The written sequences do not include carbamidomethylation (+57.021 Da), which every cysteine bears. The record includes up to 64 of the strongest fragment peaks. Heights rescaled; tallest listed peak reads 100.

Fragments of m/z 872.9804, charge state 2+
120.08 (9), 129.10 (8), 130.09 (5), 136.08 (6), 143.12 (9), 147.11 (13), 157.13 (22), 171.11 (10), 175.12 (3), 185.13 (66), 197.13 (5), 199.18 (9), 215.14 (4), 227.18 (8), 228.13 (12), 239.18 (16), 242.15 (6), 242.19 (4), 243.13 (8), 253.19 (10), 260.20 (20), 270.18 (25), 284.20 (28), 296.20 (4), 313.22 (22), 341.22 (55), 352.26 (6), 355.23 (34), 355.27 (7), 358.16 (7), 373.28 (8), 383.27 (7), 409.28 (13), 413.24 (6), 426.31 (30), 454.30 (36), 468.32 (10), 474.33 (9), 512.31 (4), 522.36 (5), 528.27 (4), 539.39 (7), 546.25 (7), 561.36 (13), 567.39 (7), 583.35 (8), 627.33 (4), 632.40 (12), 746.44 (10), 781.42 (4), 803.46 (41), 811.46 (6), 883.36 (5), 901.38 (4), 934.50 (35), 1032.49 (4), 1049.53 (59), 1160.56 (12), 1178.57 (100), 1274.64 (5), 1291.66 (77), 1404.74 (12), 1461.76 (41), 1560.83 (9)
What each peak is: 147.11 y1; 260.20 y2; 373.28 y3; 474.33 y4; 561.36 y5; 632.40 y6; 746.44 y7; 803.46 y8; 934.50 y9; 1049.53 y10; 1178.57 y11; 1291.66 y12; 1404.74 y13; 1461.76 y14; 1560.83 y15; 185.13 b2; 284.20 b3; 341.22 b4; 454.30 b5; 567.39 b6; 811.46 b8; 129.10 y1-H2O; 130.09 y1-NH3; 242.19 y2-H2O; 355.27 y3-H2O; 1160.56 y11-H2O; 157.13 a2; 313.22 a4; 426.31 a5; 539.39 a6; 143.12 internal-AV-CO; 171.11 internal-AV; 197.13 internal-TI-H2O; 199.18 internal-LL-CO; 215.14 internal-TI; 227.18 internal-LL; 228.13 internal-AVG; 243.13 internal-LE; 270.18 internal-VGL; 358.16 internal-LED; 383.27 internal-VGLL; 413.24 internal-GLLE
Candidates, best first:
#1 IAVGLLEDMGNASTILK - confident
Mods: none | Elemental formula: C76H133N19O25S | Mass error: +1.2 ppm | Explained intensity: 84% | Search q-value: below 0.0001

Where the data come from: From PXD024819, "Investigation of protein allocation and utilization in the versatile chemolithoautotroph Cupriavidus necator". The sample is from Cupriavidus necator H16. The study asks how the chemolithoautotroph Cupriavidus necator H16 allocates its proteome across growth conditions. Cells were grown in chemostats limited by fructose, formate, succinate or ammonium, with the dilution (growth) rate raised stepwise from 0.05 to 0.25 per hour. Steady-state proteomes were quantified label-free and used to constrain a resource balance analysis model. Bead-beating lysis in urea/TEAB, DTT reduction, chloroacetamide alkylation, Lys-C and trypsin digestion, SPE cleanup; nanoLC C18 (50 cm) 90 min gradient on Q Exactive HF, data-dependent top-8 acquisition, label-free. Experimental condition: strain: H16 (DSM 428); genome: GCA_000009285.2; material: whole cells; setting: chemostat steady state; medium: minimal medium, ammonium limitation (fructose carbon source); dilution rate: 0.25 per hour. Proteolytic enzyme: trypsin. How were the spectra acquired? On Q Exactive HF, using HCD.